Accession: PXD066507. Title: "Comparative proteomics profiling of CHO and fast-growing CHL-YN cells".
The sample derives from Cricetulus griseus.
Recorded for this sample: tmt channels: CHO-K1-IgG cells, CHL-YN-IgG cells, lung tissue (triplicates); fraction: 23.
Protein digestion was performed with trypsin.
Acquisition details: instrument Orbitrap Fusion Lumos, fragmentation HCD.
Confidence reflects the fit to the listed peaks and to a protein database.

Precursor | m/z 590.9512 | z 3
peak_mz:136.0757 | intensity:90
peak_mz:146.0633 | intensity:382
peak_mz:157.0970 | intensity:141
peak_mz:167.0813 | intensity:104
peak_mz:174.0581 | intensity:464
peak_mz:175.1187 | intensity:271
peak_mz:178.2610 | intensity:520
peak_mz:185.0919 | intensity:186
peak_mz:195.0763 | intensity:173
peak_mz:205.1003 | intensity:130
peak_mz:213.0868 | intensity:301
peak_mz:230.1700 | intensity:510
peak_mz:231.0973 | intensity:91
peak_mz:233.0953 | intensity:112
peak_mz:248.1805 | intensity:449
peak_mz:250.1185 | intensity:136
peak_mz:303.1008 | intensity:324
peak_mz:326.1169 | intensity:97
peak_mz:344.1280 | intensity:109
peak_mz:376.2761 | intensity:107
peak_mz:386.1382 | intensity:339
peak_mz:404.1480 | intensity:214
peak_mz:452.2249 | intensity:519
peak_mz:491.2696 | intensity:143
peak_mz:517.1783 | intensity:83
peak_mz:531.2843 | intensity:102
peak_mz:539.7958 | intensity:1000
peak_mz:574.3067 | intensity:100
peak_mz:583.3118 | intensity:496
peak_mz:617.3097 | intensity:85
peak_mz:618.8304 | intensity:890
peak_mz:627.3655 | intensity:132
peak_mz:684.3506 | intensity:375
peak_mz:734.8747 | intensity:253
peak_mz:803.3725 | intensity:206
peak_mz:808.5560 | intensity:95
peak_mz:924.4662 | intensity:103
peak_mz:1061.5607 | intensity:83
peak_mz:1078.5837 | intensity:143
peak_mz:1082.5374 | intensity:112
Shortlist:
* [+42.0106]-METMASPGK[+229.1629]DNYR, almost certain
Calculated monoisotopic mass: 1769.8279 Da | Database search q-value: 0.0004 | Observed mass: 1769.832 Da
Ions assigned: y7++ = 539.7958; y9++ = 618.8304; y3+ = 452.2249; intact tag = 230.1700; y8++ = 583.3118; b1+ = 174.0581; a1+ = 146.0633; y10++ = 684.3506; b3-H2O+ = 386.1382; b2+ = 303.1008; int ET-H2O = 213.0868; y1+ = 175.1187; y11++ = 734.8747; b3+ = 404.1480; int SP = 185.0919; y6++ = 491.2696; y7+ = 1078.5837; int SP-CO = 157.0970; int PGK[+229.1629]D = 627.3655; int TM-CO = 205.1003; int TM = 233.0953; int SP-H2O = 167.0813; y7-NH3++ = 531.2843; y8-H2O++ = 574.3067; int ET = 231.0973; Imm-Y = 136.0757; y7-NH3+ = 1061.5607; b4-H2O+ = 517.1783